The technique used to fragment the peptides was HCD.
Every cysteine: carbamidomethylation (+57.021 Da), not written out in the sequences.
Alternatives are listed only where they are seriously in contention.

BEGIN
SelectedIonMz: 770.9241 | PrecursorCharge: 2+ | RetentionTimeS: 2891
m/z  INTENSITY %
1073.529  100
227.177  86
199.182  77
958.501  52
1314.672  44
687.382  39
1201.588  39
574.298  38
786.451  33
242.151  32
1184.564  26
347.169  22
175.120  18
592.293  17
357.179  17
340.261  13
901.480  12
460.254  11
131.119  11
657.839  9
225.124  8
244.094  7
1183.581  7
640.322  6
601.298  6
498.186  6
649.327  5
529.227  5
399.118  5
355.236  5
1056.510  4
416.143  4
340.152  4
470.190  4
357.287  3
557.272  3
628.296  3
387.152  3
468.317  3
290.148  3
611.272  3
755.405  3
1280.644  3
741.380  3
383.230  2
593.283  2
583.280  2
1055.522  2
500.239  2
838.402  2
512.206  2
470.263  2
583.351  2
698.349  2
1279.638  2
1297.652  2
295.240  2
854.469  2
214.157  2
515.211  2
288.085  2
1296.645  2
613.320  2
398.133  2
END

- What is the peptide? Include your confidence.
  LILQDGDVINLGDR, 0.99

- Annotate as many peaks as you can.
  175.120: y1, 290.148: y2, 347.169: y3, 460.254: y4, 574.298: y5, 687.382: y6, 786.451: y7, 901.480: y8, 958.501: y9, 1073.529: y10, 1201.588: y11, 601.298: y11(2+), 1314.672: y12, 657.839: y12(2+), 227.177: b2, 340.261: b3, 468.317: b4, 583.351: b5, 755.405: b7, 854.469: b8, 557.272: y5-17, 1055.522: y10-18, 1056.510: y10-17, 1183.581: y11-18, 1184.564: y11-17, 592.293: y11-18(2+), 1297.652: y12-17, 649.327: y12-17(2+), 199.182: a2, 214.157: int. LQ-28, 242.151: int. LQ, 244.094: int. QD, 288.085: int. DGD, 355.236: int. ILQ, 357.179: int. LQD, 387.152: int. DGDV, 416.143: int. QDGD, 470.263: int. ILQD

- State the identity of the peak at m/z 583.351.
  m/z 583.351 = b5; the first 5 residues (LILQD), charge 1+.

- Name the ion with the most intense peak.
  Ion y10 is the peak at m/z 1073.529: the last 10 residues (DGDVINLGDR), charge 1+.

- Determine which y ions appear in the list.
  y1, y2, y3, y4, y5, y6, y7, y8, y9, y10, y11 and y12.

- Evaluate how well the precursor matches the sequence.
  Theory gives m/z 770.9201; the error is then +5.2 ppm.